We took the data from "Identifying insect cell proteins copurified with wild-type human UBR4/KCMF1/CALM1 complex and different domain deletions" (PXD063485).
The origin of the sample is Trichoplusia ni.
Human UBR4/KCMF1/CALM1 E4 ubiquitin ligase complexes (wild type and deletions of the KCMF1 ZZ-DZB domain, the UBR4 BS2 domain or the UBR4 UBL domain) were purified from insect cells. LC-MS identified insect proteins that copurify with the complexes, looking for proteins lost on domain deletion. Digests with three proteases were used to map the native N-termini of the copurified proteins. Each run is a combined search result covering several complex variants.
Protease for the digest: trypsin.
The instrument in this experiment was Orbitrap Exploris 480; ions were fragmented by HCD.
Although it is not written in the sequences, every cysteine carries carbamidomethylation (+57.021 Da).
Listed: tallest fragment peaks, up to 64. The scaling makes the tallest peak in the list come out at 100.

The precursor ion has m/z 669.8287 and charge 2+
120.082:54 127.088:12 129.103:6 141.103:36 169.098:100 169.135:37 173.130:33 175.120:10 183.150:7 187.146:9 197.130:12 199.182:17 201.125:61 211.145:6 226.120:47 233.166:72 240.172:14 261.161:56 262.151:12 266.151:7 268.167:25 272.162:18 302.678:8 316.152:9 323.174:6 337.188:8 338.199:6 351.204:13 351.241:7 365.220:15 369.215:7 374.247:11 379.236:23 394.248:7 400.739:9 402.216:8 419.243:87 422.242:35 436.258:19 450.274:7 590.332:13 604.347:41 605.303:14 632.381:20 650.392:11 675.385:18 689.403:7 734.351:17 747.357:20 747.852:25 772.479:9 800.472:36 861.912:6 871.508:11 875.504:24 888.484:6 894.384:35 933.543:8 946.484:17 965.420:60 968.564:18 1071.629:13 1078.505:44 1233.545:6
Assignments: 175.120 y1, 419.243 y3, 894.384 y7, 965.420 y8, 1078.505 y9, 261.161 b2, 374.247 b3, 734.351 b6, 402.216 y3-NH3, 233.166 a2, 120.082 F immonium
Proposed sequence: FLLACEADPFR
Confidence in the match: secure, 99%
Alternative assignments: none
Formula: C61H91N15O17S; Mass error: -0.7 ppm; Matched intensity: 32%; Cleavages seen: 6 of 10; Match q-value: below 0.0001; Source protein: Ankyrin repeat domain-containing protein 17 isoform X1 (LOC113496677, A0A7E5VUF2); Protein's organism: Trichoplusia ni; Precursor neutral mass: 1337.643 Da; Order not fixed by the main ion series: F1-L2, C5-E6, A7-D8, P9-F10